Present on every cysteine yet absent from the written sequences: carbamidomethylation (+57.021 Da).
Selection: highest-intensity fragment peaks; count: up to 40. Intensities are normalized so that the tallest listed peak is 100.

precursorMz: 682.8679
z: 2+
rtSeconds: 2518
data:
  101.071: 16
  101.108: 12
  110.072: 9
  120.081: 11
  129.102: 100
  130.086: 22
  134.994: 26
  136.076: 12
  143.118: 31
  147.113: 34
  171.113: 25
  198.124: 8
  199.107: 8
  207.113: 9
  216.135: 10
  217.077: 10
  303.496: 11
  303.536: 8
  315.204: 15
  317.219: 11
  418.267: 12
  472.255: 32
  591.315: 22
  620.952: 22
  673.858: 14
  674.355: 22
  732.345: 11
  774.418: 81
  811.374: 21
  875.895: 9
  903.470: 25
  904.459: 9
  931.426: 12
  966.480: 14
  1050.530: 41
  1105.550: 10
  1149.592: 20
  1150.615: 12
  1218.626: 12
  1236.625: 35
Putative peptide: KSVFEPMQTGIK - almost certain
Formula: C61H101N15O18S; Theoretical neutral mass: 1363.7170 Da; Mass error: +3.1 ppm; Intensity explained: 73%; Cleavages seen: 9 of 11; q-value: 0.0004; Precursor neutral mass: 1363.721 Da
Peak identities:
m/z 147.113: y1
m/z 317.219: y3
m/z 418.267: y4
m/z 774.418: y7
m/z 903.470: y8
m/z 1050.530: y9
m/z 1149.592: y10
m/z 1236.625: y11
m/z 216.135: b2
m/z 315.204: b3
m/z 591.315: b5
m/z 1105.550: b10
m/z 1218.626: b11
m/z 129.102: y1-18
m/z 130.086: y1-17
m/z 198.124: b2-18
m/z 199.107: b2-17
m/z 101.108: a1
m/z 673.858: prec-18(2+)
m/z 674.355: prec-17(2+)
m/z 143.118: int. GI-28
m/z 171.113: int. GI
m/z 101.071: imm(Q)
m/z 120.081: imm(F)

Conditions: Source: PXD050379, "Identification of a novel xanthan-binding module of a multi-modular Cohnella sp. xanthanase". The sample was obtained from Cohnella sp. A xanthan-degrading Cohnella sp. isolate from spoiled food thickener was grown on LB, glucose mineral medium or xanthan mineral medium. Culture supernatant secretomes (three biological replicates per medium) were compared by label-free proteomics to find xanthan-induced enzymes, leading to the xanthanase CspXan9 and its novel CBM66 xanthan-binding module. Conditions of this sample: strain: 56 VKM B-36720; genome: JAZDQE000000000; material: culture supernatant (secretome); extract: in-gel tryptic digest. Digest: trypsin. Instrument and fragmentation method: Q Exactive HF, HCD.